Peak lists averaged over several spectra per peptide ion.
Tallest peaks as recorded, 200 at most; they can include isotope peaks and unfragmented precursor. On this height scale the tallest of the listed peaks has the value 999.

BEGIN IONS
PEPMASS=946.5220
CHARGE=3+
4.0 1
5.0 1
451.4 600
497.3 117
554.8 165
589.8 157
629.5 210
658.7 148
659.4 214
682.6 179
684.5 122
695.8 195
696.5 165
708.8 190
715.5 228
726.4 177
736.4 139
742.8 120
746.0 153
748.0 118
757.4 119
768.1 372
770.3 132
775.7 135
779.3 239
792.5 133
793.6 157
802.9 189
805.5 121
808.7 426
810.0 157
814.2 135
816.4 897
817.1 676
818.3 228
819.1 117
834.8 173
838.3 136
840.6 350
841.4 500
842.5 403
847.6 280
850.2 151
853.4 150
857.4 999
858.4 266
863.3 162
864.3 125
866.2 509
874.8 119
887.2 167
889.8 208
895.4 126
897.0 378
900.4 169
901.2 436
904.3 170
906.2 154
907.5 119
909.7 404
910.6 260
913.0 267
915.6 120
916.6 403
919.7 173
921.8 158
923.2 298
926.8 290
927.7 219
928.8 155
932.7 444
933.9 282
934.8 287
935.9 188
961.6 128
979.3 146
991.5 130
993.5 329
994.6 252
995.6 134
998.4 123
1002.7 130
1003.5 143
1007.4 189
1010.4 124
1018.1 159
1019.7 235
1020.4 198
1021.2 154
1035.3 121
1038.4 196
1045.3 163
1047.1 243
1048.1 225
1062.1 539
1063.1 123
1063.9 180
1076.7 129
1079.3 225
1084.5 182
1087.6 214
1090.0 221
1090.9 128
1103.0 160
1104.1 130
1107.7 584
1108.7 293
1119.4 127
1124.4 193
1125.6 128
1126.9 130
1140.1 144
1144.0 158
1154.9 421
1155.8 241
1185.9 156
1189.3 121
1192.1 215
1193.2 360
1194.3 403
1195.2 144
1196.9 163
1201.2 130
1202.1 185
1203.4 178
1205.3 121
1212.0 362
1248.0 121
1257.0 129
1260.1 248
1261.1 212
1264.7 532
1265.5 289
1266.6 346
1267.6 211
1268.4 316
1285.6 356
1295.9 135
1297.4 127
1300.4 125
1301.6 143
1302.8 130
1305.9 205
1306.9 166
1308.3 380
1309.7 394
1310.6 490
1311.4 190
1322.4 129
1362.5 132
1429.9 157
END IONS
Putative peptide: [iTRAQ8plex]-MLAVLEQNILW[Oxidation]VNPDC[Carbamidomethyl]GLK[iTRAQ8plex] (80%); alternatively [iTRAQ8plex]-M[Oxidation]LAVLEQNILWVNPDC[Carbamidomethyl]GLK[iTRAQ8plex] (10%)
Interpreted peaks, assuming the first:
- 451.4: y1
- 715.5: b10 2+
- 816.4: b11 2+
- 866.2: b12 2+
- 923.2: b13 2+
- 961.6: b6
- 993.5: y6
- 994.6: y6 M+1
- 1003.5: y14 2+
- 1107.7: y7
- 1108.7: y7 M+1
- 1194.3: b18 2+
- 1429.9: b10

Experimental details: Sampled organism(s): Arabidopsis thaliana. Acquired with CID fragmentation. Fragment tolerance: 0.5 m/z.